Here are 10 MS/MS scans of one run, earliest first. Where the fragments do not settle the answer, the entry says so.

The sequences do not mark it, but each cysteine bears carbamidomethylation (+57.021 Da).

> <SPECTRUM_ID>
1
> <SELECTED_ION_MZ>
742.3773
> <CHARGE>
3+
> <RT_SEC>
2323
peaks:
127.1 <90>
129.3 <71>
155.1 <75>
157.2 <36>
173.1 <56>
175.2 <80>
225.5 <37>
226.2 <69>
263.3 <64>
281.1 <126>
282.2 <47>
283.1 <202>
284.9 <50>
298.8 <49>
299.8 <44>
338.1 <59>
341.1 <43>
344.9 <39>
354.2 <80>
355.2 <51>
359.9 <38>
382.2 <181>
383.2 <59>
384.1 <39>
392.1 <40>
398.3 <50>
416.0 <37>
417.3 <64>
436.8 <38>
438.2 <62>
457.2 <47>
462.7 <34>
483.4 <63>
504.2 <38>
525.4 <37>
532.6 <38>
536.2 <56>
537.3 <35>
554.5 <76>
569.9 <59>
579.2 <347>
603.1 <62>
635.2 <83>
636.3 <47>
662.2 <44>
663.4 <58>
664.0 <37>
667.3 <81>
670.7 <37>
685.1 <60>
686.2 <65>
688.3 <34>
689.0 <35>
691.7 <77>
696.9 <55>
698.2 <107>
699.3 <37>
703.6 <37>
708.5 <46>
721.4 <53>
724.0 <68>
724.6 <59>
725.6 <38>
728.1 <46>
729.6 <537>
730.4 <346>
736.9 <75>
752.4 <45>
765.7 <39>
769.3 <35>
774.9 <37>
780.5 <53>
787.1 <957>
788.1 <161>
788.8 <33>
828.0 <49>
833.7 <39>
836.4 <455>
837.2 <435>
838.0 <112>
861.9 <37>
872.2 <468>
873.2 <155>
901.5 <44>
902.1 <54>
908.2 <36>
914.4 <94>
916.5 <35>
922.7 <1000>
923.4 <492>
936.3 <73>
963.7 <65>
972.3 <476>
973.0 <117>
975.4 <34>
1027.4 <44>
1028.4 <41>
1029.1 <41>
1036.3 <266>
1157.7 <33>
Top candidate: GPQVTAVN[Deamidated]SVDTSTAEAAPPRR
Chance of being right: 55%
Matched peaks:
a2+: 127.1
b2+: 155.1
y1+: 175.2
b3+: 283.1
a4+: 354.2
b4+: 382.2
b4+ isotope: 383.2
b5+: 483.4
y4+: 525.4
y11++: 579.2
b7-H2O+: 635.2
y6+: 667.3
y14++: 729.6
y15++: 787.1
y16++: 836.4
y17++: 872.2
y18++: 922.7
y19++: 972.3
y20++: 1036.3

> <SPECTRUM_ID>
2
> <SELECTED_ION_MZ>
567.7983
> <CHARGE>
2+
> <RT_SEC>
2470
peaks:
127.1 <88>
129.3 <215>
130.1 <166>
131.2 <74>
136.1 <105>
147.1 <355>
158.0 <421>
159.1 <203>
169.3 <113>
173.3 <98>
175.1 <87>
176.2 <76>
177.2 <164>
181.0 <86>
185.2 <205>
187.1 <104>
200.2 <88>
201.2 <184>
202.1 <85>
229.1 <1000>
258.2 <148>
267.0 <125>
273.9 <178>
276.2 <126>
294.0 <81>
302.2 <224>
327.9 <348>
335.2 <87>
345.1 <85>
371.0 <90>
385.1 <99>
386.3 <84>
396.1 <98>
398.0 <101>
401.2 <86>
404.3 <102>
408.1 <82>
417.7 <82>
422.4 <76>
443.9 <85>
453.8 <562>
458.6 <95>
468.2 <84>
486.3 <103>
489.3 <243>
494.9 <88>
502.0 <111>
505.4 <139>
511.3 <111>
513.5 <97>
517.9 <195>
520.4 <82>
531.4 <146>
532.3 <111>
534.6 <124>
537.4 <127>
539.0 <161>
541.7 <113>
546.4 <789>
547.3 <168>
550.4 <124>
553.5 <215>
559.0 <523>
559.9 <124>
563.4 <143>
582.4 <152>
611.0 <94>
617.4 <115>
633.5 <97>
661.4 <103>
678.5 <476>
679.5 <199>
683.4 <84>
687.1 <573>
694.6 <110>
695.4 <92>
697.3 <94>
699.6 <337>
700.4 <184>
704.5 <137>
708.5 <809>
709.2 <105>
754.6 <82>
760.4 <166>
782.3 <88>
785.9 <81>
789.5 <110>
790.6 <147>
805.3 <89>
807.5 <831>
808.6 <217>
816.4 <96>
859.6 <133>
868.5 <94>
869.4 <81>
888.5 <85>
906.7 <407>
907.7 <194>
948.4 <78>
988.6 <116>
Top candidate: [Carbamyl]-GGAVEFRVEK
Chance of being right: 90%
PTMs: carbamylation on the N-terminus
Calculated monoisotopic mass: 1133.5829 Da
Organism: Methylorubrum extorquens
Matched peaks:
y1+: 147.1
b2+: 158.0
a3+: 201.2
b3+: 229.1
y2+: 276.2
b4+: 327.9
y7++: 453.8
y4+: 531.4
prec-H2O++: 559.0
y5+: 678.5
y5+ isotope: 679.5
b7+: 760.4
y6+: 807.5
y6+ isotope: 808.6
b8+: 859.6
y7+: 906.7
y7+ isotope: 907.7
b9+: 988.6

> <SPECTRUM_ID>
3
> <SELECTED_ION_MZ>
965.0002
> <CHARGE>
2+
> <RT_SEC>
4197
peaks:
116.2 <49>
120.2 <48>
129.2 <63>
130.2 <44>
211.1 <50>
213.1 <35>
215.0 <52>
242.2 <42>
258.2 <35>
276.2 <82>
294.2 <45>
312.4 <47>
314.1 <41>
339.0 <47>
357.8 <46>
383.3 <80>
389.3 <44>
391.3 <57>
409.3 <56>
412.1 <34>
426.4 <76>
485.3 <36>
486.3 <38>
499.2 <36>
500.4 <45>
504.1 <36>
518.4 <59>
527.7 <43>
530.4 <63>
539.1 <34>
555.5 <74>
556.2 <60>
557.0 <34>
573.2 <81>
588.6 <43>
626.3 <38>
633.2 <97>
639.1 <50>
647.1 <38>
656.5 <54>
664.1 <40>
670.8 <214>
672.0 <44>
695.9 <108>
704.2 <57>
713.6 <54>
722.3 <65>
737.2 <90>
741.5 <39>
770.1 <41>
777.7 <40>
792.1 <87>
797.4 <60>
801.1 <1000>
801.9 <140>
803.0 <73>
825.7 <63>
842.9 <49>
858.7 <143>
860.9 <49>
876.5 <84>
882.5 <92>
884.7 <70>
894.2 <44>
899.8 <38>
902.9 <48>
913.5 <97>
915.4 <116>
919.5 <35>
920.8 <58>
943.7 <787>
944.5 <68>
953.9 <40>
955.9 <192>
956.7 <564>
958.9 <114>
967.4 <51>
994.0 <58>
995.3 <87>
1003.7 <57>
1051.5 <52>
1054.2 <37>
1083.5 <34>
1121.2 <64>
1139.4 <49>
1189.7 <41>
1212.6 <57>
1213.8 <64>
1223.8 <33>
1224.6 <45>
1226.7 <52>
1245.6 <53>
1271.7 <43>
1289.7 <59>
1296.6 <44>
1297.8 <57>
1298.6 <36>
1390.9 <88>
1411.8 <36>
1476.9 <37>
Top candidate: [Carbamyl]-GLDPITTGQLTRDEIEK
Chance of being right: 85%
PTMs: carbamylation on the N-terminus
Calculated monoisotopic mass: 1927.9851 Da
Matched peaks:
y1-H2O+: 129.2
y2-H2O+: 258.2
y2+: 276.2
y3+: 389.3
b4+: 426.4
y4-H2O+: 500.4
y4+: 518.4
y5+: 633.2
y12++: 695.9
a7+: 713.6
b7+: 741.5
y14-H2O++: 792.1
y14++: 801.1
y15++: 858.7
y16++: 915.4
prec-H2O++: 955.9
y8+: 1003.7
y11-H2O+: 1271.7
y11+: 1289.7
b12+: 1296.6
y12+: 1390.9
b13+: 1411.8

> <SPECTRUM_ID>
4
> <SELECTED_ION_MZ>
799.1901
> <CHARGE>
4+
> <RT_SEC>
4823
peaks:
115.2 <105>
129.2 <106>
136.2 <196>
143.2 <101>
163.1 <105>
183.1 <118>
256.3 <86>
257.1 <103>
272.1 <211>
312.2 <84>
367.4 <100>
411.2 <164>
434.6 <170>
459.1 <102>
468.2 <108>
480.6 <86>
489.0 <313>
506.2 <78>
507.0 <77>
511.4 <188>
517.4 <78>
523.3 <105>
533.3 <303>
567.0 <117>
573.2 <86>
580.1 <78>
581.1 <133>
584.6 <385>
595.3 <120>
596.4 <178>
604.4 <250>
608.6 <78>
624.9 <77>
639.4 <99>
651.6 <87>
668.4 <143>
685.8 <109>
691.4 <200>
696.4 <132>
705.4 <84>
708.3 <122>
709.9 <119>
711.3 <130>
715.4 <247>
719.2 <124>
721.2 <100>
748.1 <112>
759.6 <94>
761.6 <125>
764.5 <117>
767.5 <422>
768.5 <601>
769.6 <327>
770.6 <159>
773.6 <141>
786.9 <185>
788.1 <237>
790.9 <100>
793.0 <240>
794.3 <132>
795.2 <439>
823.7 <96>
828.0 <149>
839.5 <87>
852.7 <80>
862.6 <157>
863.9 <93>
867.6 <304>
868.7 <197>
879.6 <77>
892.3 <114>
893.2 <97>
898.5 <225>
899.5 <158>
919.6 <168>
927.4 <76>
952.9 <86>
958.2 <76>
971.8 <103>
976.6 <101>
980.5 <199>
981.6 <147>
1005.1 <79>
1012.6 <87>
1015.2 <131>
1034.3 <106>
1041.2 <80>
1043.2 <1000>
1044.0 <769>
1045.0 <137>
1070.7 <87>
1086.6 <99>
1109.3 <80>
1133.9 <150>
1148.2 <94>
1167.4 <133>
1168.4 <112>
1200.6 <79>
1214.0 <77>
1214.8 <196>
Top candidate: [Carbamyl]-AASGTKPNALQQPLKPSPELAAIVGDNPLPR
Chance of being right: 55%
Alternative assignments: AASGTKPNALQQPLK[Carbamyl]PSPELAAIVGDNPLPR (confidence 30%)
The fragments leave the site open.
Organism: Methylorubrum extorquens
Matched peaks, assuming the first:
b1+: 115.2
y2+: 272.1
b4-H2O+: 312.2
y5+: 596.4
y6+: 711.3
y7+: 768.5
y7+ isotope: 769.6
y16++ or b16++: 823.7
y8+: 867.6
y8+ isotope: 868.7
y9+ or b19++: 980.5
b24++: 1214.0

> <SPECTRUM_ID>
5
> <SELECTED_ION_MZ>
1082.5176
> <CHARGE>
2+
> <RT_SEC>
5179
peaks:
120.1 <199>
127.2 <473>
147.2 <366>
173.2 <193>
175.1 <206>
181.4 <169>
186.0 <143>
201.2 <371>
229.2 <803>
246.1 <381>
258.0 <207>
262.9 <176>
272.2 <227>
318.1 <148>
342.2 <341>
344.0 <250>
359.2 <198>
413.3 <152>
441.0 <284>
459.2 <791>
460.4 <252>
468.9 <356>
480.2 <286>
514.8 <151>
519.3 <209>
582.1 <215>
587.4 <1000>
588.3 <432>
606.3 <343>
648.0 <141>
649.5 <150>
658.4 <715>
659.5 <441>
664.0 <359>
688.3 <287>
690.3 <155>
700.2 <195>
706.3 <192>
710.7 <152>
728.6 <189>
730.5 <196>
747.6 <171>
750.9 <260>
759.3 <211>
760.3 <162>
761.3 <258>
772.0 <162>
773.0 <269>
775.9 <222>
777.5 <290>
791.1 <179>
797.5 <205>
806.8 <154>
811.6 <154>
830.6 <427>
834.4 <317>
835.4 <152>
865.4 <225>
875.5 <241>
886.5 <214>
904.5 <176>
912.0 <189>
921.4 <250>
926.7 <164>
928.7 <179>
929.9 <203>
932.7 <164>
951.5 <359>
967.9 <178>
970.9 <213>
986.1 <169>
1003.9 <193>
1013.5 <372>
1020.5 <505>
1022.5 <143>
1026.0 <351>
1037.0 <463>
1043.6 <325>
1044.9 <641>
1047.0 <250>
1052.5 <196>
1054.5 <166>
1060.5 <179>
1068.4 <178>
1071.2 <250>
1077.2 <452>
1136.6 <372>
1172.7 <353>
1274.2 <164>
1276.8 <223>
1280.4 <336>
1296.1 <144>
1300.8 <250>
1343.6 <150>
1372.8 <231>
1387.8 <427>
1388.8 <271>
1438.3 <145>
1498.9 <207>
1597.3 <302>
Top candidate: DIDDFK[Carbamyl]SGYSYTAAPMIVK
Chance of being right: 90%
PTMs: carbamylation on K6
Calculated monoisotopic mass: 2163.0194 Da
Matched peaks:
immonium F: 120.1
y1+: 147.2
a2+: 201.2
b2+: 229.2
y2+: 246.1
y3+: 359.2
b4+: 459.2
b4+ isotope: 460.4
y5+: 587.4
y5+ isotope: 588.3
b5+: 606.3
y6+: 658.4
b6+: 777.5
y8+: 830.6
b8-NH3+: 904.5
b8+: 921.4
y12+: 1300.8
y13+: 1387.8
y13+ isotope: 1388.8

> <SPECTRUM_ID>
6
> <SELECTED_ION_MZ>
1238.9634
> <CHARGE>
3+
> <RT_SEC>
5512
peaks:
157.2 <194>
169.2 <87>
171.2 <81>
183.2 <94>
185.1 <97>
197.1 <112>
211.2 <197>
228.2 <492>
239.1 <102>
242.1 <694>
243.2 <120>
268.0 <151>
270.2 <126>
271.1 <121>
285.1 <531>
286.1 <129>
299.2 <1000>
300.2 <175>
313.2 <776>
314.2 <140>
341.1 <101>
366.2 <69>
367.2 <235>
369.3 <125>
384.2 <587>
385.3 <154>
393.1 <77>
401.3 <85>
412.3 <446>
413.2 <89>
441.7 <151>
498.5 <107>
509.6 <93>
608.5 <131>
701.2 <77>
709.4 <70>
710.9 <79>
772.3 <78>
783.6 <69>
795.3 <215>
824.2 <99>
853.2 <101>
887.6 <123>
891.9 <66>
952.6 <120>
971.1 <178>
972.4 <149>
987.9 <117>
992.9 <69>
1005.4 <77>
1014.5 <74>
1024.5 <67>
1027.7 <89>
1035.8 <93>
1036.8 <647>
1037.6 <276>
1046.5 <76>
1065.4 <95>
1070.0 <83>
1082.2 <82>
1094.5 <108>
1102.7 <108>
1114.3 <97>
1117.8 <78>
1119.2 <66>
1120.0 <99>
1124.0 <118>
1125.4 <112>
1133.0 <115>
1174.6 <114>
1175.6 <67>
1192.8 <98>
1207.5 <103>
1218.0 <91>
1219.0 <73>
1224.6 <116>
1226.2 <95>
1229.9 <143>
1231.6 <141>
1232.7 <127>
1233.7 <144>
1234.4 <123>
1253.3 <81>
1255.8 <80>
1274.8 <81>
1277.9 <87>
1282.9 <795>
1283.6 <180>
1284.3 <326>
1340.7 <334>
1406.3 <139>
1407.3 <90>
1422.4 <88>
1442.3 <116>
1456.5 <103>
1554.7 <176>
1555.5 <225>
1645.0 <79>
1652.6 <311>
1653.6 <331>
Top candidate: AIGAVPVPTVMNGGGFGPTGNDYYGN[Deamidated]VLLATPQGPRR
Chance of being right: 35%
Alternative assignments: AIGAVPVPTVMN[Deamidated]GGGFGPTGNDYYGNVLLATPQGPRR (confidence 20%); AIGAVPVPTVMNGGGFGPTGNDYYGNVLLATPQ[Deamidated]GPRR (confidence 15%); AIGAVPVPTVMNGGGFGPTGN[Deamidated]DYYGNVLLATPQGPRR (confidence 5%)
The fragments leave the site open.
Matched peaks, assuming the first:
b2+: 185.1
b3+: 242.1
b4+: 313.2
a5+: 384.2
b5+: 412.3
b5+ isotope: 413.2
y9++: 498.5
b7+: 608.5
y14++: 772.3
b10-H2O+: 887.6
b22++: 1005.4
y30+++ or b11+: 1036.8
y21++: 1124.0
y23++: 1226.2
y25++: 1282.9
y30++: 1554.7
y32++: 1652.6

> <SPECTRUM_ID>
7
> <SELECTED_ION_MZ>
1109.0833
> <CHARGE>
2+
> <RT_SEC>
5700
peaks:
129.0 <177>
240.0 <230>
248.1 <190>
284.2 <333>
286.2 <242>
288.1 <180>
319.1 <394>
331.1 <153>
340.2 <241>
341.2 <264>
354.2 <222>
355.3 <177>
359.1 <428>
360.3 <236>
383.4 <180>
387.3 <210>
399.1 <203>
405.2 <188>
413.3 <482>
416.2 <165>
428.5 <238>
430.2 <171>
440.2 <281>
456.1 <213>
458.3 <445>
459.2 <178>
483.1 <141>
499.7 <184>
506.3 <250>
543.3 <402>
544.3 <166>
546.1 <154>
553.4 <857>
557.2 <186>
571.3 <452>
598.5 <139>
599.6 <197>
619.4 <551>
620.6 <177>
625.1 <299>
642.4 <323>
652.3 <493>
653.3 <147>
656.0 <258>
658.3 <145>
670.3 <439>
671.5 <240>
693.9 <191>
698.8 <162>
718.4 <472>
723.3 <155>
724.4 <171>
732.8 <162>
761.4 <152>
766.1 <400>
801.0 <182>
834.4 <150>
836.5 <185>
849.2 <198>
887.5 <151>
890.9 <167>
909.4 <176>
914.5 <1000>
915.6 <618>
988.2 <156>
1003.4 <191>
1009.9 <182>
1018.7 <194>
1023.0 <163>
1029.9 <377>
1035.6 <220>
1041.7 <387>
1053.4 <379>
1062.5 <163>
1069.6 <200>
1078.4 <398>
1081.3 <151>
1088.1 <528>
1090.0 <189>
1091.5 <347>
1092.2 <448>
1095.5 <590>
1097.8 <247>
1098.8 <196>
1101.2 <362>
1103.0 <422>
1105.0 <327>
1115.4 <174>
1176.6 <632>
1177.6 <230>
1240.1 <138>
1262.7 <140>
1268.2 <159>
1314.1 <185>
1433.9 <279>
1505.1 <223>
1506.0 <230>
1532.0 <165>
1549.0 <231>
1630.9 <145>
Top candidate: not identified

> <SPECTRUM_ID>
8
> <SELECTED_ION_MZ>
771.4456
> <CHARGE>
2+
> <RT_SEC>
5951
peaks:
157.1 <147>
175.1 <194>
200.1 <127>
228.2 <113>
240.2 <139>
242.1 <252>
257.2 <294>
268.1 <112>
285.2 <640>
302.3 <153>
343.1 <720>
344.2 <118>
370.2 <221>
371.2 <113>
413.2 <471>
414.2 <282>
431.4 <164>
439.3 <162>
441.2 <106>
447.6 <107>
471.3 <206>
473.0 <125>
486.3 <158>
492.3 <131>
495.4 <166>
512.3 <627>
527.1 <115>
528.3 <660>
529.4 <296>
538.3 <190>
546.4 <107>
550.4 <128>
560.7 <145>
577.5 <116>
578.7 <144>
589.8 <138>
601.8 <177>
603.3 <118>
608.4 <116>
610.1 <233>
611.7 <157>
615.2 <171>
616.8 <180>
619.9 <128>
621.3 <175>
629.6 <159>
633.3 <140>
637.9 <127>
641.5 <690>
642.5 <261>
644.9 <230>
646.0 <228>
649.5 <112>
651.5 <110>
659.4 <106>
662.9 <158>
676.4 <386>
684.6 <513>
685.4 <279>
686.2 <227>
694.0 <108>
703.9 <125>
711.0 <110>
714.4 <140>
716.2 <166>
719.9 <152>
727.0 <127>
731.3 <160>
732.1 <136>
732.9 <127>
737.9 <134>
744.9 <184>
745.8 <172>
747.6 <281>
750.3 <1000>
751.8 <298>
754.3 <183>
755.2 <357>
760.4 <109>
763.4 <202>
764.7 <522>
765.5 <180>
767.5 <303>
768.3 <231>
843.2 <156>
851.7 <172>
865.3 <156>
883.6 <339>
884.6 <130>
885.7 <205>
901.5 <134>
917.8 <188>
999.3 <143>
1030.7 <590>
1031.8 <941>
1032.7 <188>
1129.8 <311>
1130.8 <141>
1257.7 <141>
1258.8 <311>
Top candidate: [Carbamyl]-LQQVFEIIGKPAR
Chance of being right: 45%
Alternative assignments: [Carbamyl]-LQQVFELIGKPAR (confidence 45%)
Mass alone cannot separate the I and L versions.
Matched peaks, assuming the first:
b1+: 157.1
y1+: 175.1
y2-H2O+: 228.2
a2+: 257.2
b2-NH3+: 268.1
b2+: 285.2
y3+: 343.1
b3+: 413.2
y4+: 471.3
b4-NH3+: 495.4
b4+: 512.3
y5+: 528.3
y5+ isotope: 529.4
y6+: 641.5
y6+ isotope: 642.5
b5+: 659.4
b12++ or y12-H2O++: 684.6
y8+: 883.6
y8+ isotope: 884.6
b7+: 901.5
y9+: 1030.7
y10+: 1129.8
y10+ isotope: 1130.8
y11+: 1257.7

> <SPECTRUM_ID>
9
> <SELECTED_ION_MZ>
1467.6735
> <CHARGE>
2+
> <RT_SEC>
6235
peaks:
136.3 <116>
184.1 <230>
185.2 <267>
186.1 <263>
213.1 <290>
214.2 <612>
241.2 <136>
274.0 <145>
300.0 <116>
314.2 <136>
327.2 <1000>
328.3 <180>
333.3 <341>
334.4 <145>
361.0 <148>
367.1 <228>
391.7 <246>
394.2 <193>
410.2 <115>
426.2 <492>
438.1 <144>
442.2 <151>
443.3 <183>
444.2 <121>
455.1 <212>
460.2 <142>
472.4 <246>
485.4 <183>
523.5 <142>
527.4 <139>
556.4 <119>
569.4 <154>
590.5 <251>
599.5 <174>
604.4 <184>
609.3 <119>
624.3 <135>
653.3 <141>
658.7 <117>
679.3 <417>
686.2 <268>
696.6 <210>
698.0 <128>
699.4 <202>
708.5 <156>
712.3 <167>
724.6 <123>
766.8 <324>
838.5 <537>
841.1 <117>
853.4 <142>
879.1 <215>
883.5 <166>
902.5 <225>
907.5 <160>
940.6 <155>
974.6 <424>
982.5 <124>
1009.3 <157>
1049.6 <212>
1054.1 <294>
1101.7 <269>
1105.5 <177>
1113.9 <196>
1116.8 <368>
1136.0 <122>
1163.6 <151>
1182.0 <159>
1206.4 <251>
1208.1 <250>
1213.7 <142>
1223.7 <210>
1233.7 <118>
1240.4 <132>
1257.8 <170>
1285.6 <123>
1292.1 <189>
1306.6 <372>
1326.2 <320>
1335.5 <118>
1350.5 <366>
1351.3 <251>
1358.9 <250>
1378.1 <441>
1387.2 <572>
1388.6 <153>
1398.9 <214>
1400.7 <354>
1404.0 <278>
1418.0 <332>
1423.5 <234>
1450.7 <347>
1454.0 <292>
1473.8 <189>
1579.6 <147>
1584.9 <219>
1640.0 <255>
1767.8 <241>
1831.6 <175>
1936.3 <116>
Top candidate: NVIVEFPSYDDALACWNSDLYQ[Deamidated]SAR
Chance of being right: 30%
Alternative assignments: NVIVEFPSYDDALACWN[Deamidated]SDLYQSAR (confidence 25%)
The fragments leave the site open.
Matched peaks, assuming the first:
immonium Y: 136.3
b2+: 214.2
b3+: 327.2
y3+: 333.3
b4+: 426.2
a5+: 527.4
y7+: 853.4
y8+: 940.6
b9+: 1049.6
y19++: 1116.8
y10+: 1240.4
b12+: 1350.5
b12+ isotope: 1351.3
y11+: 1400.7
y13+: 1584.9

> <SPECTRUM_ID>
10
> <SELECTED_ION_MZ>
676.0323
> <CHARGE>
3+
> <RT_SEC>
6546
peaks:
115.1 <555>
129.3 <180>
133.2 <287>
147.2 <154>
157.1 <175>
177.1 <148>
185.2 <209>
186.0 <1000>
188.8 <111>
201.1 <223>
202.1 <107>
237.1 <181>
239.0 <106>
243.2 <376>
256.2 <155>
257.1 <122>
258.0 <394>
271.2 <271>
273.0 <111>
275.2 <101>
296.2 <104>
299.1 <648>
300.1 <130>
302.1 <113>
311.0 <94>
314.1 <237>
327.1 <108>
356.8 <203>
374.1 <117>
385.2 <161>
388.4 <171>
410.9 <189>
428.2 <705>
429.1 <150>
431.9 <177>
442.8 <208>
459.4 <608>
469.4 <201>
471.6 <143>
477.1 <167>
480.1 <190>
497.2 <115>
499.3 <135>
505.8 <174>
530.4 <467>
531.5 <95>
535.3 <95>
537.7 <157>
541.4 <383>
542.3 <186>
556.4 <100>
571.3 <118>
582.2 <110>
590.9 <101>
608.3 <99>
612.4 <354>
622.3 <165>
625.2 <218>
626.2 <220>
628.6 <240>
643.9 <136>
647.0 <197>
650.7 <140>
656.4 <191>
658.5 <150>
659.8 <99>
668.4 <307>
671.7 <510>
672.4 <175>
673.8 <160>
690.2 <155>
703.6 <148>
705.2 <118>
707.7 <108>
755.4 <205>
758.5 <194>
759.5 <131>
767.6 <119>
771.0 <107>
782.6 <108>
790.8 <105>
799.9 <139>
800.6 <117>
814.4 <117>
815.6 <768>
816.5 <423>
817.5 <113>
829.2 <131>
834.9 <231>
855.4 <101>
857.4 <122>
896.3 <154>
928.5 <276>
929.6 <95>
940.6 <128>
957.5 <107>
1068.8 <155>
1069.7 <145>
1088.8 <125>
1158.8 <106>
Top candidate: [Carbamyl]-AALELAEQAGTLGDLAALQK
Chance of being right: 90%
PTMs: carbamylation on the N-terminus
Calculated monoisotopic mass: 2025.0742 Da
Matched peaks:
b1+: 115.1
y1+: 147.2
b2+: 186.0
a3+ or b5++: 271.2
y2+: 275.2
b3+: 299.1
y3+: 388.4
b4+: 428.2
b4+ isotope: 429.1
y4+: 459.4
b10++: 499.3
y5+: 530.4
y5+ isotope: 531.5
b5+: 541.4
b5+ isotope: 542.3
b6+: 612.4
y7+: 758.5
y8+: 815.6
y8+ isotope: 816.5
y9+: 928.5
y9+ isotope: 929.6
b9+ or b19++: 940.6

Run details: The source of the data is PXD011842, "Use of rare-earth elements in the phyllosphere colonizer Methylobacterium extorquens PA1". Biological source: Methylorubrum extorquens PA1. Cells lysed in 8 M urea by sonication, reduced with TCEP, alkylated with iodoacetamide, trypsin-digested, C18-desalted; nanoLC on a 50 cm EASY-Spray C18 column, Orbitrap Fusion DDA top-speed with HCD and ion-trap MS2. Recorded for this sample: strain: PA1; material: bacterial cells; setting: in planta (Arabidopsis thaliana phyllosphere). Digestion enzyme: trypsin. Instrument used: Orbitrap Fusion. Fragmentation used: HCD. Low-resolution MS/MS; allow 0.5 m/z on fragment masses.